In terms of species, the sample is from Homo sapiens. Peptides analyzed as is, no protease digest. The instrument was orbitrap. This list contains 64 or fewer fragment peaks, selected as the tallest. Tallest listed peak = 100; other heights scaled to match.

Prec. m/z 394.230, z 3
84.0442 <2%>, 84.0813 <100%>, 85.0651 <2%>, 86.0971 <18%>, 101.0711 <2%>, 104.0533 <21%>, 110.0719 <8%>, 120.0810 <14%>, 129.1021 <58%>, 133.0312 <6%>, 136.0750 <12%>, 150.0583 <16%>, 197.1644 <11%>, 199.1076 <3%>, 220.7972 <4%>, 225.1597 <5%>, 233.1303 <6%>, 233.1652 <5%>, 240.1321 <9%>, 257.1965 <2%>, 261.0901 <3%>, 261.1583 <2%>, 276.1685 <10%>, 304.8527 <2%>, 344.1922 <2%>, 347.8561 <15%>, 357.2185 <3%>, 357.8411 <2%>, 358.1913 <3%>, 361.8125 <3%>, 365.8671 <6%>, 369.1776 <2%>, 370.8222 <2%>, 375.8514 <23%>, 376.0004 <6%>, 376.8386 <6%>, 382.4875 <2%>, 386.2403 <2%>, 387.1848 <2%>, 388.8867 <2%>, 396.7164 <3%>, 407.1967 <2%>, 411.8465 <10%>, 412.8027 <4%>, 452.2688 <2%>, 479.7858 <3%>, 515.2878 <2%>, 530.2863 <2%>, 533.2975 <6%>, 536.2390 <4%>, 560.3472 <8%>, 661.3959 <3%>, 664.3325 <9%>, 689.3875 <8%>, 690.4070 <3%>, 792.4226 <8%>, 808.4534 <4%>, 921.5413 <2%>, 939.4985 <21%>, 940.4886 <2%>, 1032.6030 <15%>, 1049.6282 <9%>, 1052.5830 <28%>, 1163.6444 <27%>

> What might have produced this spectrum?
* KIFKKEKEM (prob. 99%)

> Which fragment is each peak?
  84.0442 immonium E-H2O
  84.0813 immonium K-NH3
  86.0971 immonium L/I
  104.0533 immonium M
  120.0810 immonium F
  150.0583 y1
  225.1597 b2-NH3
  261.0901 y2-H2O
  369.1776 int(EKE-H2O)
  386.2403 int(KKE)
  387.1848 int(EKE)
  396.7164 y6++
  407.1967 y3
  536.2390 y4
  664.3325 y5
  792.4226 y6
  939.4985 y7
  1052.5830 y8

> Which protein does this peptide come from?
Proliferation-associated protein 2G4 (PA2G4, Q9UQ80), residues 62 to 70.

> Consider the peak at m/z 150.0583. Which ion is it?
The ion at m/z 150.0583 is y1, corresponding to the last residue (M), charge 1+.

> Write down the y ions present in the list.
y1, y3, y4, y5, y6, y7 and y8.